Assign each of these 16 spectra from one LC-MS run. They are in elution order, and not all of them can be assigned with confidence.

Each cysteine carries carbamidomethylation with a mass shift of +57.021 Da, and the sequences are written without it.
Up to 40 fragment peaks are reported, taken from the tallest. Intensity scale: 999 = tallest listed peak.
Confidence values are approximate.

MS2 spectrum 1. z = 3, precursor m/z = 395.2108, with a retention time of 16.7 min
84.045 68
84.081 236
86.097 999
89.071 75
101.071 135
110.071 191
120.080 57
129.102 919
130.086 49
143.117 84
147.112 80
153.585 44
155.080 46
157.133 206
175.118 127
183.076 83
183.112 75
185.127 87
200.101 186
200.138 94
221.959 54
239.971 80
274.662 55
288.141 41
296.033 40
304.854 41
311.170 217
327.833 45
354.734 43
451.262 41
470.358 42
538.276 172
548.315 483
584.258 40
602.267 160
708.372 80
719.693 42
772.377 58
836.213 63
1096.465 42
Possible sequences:
1) LAQVGLGGM[Oxidation]GHK (confidence 90%)
Elemental formula: C50H86N16O15S
Precursor neutral mass: 1182.611 Da
Interpreted peaks: 86.097 = imm(L/I), 129.102 = y1-H2O, 84.081 = imm(K-NH3), 157.133 = a2, 110.071 = imm(H), 538.276 = y6-CH4SO, 602.267 = y6, 101.071 = imm(Q), 185.127 = b2, 147.112 = y1, 84.045 = imm(Q-NH3), 772.377 = y8, 130.086 = y1-NH3, 451.262 = b5-H2O

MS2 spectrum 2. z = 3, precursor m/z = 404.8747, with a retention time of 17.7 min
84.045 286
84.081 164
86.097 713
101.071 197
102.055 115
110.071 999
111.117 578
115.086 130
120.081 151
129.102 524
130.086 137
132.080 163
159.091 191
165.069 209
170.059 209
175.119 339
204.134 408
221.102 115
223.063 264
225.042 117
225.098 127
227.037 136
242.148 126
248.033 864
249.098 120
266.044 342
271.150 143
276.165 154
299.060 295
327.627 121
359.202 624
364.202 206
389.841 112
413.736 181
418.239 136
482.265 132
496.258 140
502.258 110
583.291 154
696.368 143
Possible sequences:
1) M[Oxidation]QIQLSHPSR (confidence 99%)
Elemental formula: C50H85N17O16S
Precursor neutral mass: 1211.602 Da
Interpreted peaks: 110.071 = imm(H), 86.097 = imm(L/I), 359.202 = y3, 175.119 = y1, 84.045 = imm(Q-NH3), 101.071 = imm(Q), 583.291 = y5, 696.368 = y6, 496.258 = y4

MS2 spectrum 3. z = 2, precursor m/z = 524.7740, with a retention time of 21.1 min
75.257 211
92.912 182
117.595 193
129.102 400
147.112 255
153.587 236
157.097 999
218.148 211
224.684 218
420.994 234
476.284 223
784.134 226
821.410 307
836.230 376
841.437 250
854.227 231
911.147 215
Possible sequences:
1) VGAGSGGTLMAK (confidence 90%)
Elemental formula: C43H77N13O15S
Precursor neutral mass: 1047.533 Da
Interpreted peaks: 157.097 = b2, 129.102 = a2, 821.410 = y9, 147.112 = y1, 218.148 = y2

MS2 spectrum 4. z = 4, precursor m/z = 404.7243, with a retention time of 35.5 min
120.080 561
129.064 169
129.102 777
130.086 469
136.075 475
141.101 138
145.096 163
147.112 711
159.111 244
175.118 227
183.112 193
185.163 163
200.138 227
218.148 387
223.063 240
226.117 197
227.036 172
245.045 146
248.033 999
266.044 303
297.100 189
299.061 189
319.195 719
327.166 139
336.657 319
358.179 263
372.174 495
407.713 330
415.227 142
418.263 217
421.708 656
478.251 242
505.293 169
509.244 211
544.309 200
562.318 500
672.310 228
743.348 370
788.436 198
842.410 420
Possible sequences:
1) AGKDHYAVLVGSVTAK (confidence 99%)
Elemental formula: C72H118N20O22
Precursor neutral mass: 1614.868 Da
Interpreted peaks: 129.102 = y1-H2O, 319.195 = y3, 147.112 = y1, 421.708 = b8(2+), 120.080 = b3-H2O(2+), 562.318 = y6, 372.174 = b7(2+), 136.075 = imm(Y), 130.086 = y1-NH3, 842.410 = b8, 218.148 = y2, 743.348 = b7, 336.657 = b6(2+), 478.251 = b9(2+), 672.310 = b6, 200.138 = y2-H2O, 418.263 = y4, 509.244 = b5, 544.309 = y6-H2O, 129.064 = b2, 505.293 = y5

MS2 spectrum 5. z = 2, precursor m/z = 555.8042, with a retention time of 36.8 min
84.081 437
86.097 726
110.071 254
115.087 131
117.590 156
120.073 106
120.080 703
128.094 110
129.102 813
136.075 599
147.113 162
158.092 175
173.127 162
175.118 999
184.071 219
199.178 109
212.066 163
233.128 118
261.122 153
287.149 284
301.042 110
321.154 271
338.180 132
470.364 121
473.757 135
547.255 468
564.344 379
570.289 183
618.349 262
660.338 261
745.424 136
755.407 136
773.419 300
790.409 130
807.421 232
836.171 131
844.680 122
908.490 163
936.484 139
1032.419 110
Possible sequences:
1) FRQDLLYR (confidence 99%)
Elemental formula: C51H79N15O13
Precursor neutral mass: 1109.594 Da
Interpreted peaks: 175.118 = y1, 86.097 = imm(L/I), 120.080 = imm(F), 136.075 = imm(Y), 547.255 = b4, 564.344 = y4, 773.419 = b6, 287.149 = b2-NH3, 321.154 = y2-NH3, 660.338 = b5, 807.421 = y6, 158.092 = y1-NH3, 908.490 = a7, 936.484 = b7, 755.407 = b6-H2O, 745.424 = a6, 473.757 = y7-NH3(2+), 338.180 = y2, 790.409 = y6-NH3

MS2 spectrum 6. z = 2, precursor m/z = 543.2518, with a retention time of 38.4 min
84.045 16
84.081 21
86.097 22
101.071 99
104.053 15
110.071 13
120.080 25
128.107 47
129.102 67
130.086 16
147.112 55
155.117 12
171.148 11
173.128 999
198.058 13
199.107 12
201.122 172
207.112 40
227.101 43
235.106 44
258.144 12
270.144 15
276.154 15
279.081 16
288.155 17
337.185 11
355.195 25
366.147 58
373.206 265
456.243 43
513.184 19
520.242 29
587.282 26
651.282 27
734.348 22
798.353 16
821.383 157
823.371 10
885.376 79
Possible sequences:
1) TVSFMM[Oxidation]PEK (confidence 95%)
Elemental formula: C47H76N10O15S2
Precursor neutral mass: 1084.489 Da
Interpreted peaks: 173.128 = a2, 373.206 = y3, 201.122 = b2, 821.383 = y7-CH4SO, 885.376 = y7, 129.102 = y1-H2O, 366.147 = int(SFM), 147.112 = y1, 235.106 = int(SF), 227.101 = int(PE), 456.243 = y4-CH4SO, 207.112 = int(SF-CO), 520.242 = y4, 651.282 = y5, 587.282 = y5-CH4SO, 120.080 = imm(F), 355.195 = y3-H2O, 734.348 = y6-CH4SO, 84.081 = imm(K-NH3), 513.184 = int(SFMM[Oxidation]), 288.155 = b3, 279.081 = int(MM[Oxidation]), 798.353 = y6, 130.086 = y1-NH3, 84.045 = imm(E-H2O), 104.053 = imm(M), 276.154 = y2, 270.144 = b3-H2O, 258.144 = y2-H2O, 199.107 = int(PE-CO)

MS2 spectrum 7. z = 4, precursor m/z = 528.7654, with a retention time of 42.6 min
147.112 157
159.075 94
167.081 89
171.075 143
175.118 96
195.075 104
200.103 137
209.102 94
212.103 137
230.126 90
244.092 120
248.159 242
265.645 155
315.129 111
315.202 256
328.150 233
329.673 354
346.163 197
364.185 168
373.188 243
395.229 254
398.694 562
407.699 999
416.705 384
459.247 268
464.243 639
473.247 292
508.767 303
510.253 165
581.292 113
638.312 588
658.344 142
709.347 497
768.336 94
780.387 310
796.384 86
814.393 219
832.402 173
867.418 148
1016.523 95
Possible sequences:
1) HAHLAQSSLAQTSAAGADFTK (confidence 99%)
Elemental formula: C90H142N28O31
Precursor neutral mass: 2111.032 Da
Interpreted peaks: 407.699 = b8-H2O(2+), 464.243 = b9-H2O(2+), 638.312 = y6, 709.347 = y7, 416.705 = b8(2+), 329.673 = b6(2+), 780.387 = y8, 508.767 = b10(2+), 473.247 = b9(2+), 459.247 = b4, 395.229 = y3, 373.188 = b7(2+), 248.159 = y2, 328.150 = b3-H2O, 814.393 = b8-H2O, 346.163 = b3, 832.402 = b8, 364.185 = b7-H2O(2+), 510.253 = y4, 147.112 = y1, 265.645 = b5(2+), 867.418 = y9, 658.344 = b6, 200.103 = int(AQ), 244.092 = int(GAD), 581.292 = y5, 315.129 = int(AGAD), 1016.523 = b10, 159.075 = int(SA), 209.102 = b2, 230.126 = b4(2+)

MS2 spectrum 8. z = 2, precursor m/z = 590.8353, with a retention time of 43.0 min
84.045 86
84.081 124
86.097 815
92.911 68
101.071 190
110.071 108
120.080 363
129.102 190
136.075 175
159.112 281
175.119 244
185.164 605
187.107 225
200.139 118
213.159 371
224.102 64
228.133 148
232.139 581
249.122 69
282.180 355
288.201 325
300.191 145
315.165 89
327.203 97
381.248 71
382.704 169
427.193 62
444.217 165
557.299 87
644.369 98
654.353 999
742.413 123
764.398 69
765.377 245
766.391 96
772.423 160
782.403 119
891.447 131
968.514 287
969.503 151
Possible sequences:
1) LVSVQPLPDGR (confidence 99%)
Elemental formula: C52H89N15O16
Precursor neutral mass: 1179.656 Da
Interpreted peaks: 654.353 = y6, 86.097 = imm(L/I), 185.164 = a2, 232.139 = y2, 213.159 = b2, 282.180 = b3-H2O, 968.514 = y9, 159.112 = int(VS-CO), 765.377 = y7-NH3, 175.119 = y1, 187.107 = int(VS), 101.071 = imm(Q), 382.704 = y7-H2O(2+), 444.217 = y4, 228.133 = int(VQ), 300.191 = b3, 782.403 = y7, 200.139 = int(VQ-CO), 315.165 = int(SVQ), 557.299 = y5, 84.045 = imm(Q-NH3), 381.248 = b4-H2O, 764.398 = y7-H2O, 427.193 = y4-NH3

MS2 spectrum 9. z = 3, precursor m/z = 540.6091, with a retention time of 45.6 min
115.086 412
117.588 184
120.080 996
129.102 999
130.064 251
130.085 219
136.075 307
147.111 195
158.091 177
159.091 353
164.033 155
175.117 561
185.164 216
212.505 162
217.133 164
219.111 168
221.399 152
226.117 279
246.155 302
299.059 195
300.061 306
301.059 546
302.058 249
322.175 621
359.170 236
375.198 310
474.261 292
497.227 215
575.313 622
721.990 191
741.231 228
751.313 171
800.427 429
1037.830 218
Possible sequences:
1) GKPFNFEPQTVEAR (confidence 90%)
Elemental formula: C73H110N20O22
Precursor neutral mass: 1618.805 Da
Interpreted peaks: 120.080 = imm(F), 575.313 = y5, 175.117 = y1, 800.427 = y7, 375.198 = y3, 246.155 = y2, 474.261 = y4, 359.170 = int(PFN), 158.091 = y1-NH3

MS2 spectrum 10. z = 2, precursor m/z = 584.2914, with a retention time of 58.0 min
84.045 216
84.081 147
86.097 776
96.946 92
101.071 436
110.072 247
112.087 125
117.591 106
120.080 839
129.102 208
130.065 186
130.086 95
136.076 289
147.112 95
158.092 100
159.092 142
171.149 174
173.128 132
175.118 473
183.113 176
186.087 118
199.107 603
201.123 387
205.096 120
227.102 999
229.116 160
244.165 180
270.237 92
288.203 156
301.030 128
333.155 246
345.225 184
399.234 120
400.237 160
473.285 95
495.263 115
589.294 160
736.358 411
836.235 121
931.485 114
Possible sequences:
1) FGQVFGDELR (confidence 99%)
Elemental formula: C53H78N14O16
Precursor neutral mass: 1166.568 Da
Interpreted peaks: 120.080 = imm(F), 86.097 = imm(L/I), 175.118 = y1, 101.071 = imm(Q), 736.358 = y6, 333.155 = b3, 84.045 = imm(E-H2O), 589.294 = y5, 288.203 = y2, 112.087 = imm(R-NH3), 205.096 = b2, 399.234 = y3-H2O, 158.092 = y1-NH3

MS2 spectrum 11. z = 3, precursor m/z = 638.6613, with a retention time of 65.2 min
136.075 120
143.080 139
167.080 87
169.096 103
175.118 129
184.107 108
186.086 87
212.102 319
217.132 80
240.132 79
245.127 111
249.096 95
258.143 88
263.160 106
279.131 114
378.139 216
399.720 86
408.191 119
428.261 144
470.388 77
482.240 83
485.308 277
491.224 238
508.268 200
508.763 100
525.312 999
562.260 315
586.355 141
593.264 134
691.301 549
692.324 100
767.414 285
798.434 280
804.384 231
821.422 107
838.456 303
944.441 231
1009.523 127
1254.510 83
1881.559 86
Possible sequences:
1) AAAPFYGQVPNPDTPLQK (confidence 90%)
Elemental formula: C88H132N22O26
Precursor neutral mass: 1912.962 Da
Interpreted peaks: 798.434 = y7, 485.308 = y4, 586.355 = y5, 143.080 = b2, 1009.523 = y9, 136.075 = imm(Y), 258.143 = y2-NH3, 399.720 = y7(2+)

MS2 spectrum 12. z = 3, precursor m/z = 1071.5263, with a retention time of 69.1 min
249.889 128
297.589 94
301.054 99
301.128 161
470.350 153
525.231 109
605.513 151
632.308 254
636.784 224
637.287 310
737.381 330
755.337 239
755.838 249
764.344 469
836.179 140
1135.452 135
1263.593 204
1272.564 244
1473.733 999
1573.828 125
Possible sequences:
1) HYYITHDDINPTGIVPIGPEQDLTGPHGR (confidence 60%)
Precursor neutral mass: 3211.557 Da
Interpreted peaks: 1473.733 = y14, 764.344 = b13(2+), 737.381 = y14(2+), 637.287 = b10(2+) M+1, 632.308 = y12(2+), 755.838 = b13-NH3(2+), 1272.564 = b10, 755.337 = b13-H2O(2+), 636.784 = b10(2+), 1263.593 = y12, 301.128 = b2

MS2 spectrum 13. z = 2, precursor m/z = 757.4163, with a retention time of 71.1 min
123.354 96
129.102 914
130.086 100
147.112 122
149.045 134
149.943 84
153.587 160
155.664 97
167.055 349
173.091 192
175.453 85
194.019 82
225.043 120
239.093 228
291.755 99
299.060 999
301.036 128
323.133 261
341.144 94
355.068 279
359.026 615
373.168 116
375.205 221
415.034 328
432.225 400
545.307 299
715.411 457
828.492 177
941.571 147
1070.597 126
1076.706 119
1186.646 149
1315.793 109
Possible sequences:
1) AEKDELLGILGPMK (confidence 99%)
Elemental formula: C67H116N16O21S
Precursor neutral mass: 1512.818 Da
Interpreted peaks: 129.102 = y1-H2O, 715.411 = y7, 432.225 = y4, 545.307 = y5, 375.205 = y3, 173.091 = a2, 828.492 = y8, 941.571 = y9, 147.112 = y1, 373.168 = int(EKD), 130.086 = y1-NH3

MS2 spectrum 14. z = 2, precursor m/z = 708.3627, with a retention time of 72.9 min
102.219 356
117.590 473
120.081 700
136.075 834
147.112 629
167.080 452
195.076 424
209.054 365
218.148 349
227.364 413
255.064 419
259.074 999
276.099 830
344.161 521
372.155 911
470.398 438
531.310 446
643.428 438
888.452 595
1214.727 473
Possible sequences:
1) QM[Oxidation]IAYYVAELAK (confidence 90%)
Elemental formula: C65H102N14O19S
Precursor neutral mass: 1414.711 Da
Interpreted peaks: 259.074 = b2-NH3, 372.155 = b3-NH3, 136.075 = imm(Y), 276.099 = b2, 147.112 = y1, 531.310 = y5, 218.148 = y2

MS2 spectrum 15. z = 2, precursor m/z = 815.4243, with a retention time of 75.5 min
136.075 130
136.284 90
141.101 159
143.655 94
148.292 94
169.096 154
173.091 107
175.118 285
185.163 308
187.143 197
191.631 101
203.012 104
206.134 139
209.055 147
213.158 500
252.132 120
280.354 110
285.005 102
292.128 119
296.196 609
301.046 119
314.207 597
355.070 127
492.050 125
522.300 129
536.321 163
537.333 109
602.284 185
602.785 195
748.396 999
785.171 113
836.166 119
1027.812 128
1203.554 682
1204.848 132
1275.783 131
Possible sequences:
1) VITLPAGDDPDTFIR (confidence 90%)
Elemental formula: C73H116N18O24
Precursor neutral mass: 1628.834 Da
Interpreted peaks: 748.396 = y6, 1203.554 = y11, 296.196 = b3-H2O, 314.207 = b3, 213.158 = b2, 185.163 = a2, 175.118 = y1, 602.785 = y11(2+) M+1, 602.284 = y11(2+), 536.321 = y4, 141.101 = int(PA-CO), 169.096 = int(PA)

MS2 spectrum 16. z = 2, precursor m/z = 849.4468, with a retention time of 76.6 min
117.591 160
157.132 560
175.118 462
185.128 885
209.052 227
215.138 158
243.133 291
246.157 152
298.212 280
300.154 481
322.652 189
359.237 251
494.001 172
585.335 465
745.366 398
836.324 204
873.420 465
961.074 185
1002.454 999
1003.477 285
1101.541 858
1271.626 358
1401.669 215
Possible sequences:
1) AILEGLVEQCPELAR (confidence 99%)
Elemental formula: C73H124N20O24S
Precursor neutral mass: 1696.879 Da
Interpreted peaks: 1002.454 = y8, 185.128 = b2, 1101.541 = y9, 157.132 = a2, 300.154 = int(LEG), 585.335 = y5, 873.420 = y7, 175.118 = y1, 745.366 = y6, 1271.626 = y11, 243.133 = int(LE), 298.212 = b3, 359.237 = y3, 215.138 = int(LE-CO), 246.157 = y2

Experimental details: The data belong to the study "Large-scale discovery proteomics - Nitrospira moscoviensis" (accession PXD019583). Species of origin: Nitrospira moscoviensis. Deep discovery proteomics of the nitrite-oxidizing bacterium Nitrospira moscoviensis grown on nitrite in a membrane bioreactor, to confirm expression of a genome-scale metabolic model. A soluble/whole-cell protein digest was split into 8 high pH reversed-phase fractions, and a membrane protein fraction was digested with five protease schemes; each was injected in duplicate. Sample conditions: run type: fraction series; strain: M-1; genome: NZ_CP011801.1; material: cells; medium: NOB mineral salts medium with nitrite; setting: membrane bioreactor, steady state; extract: soluble protein fraction, high pH reversed-phase fractionated; fraction: high pH fraction 5. The protease used was trypsin. Acquisition was done on Q Exactive.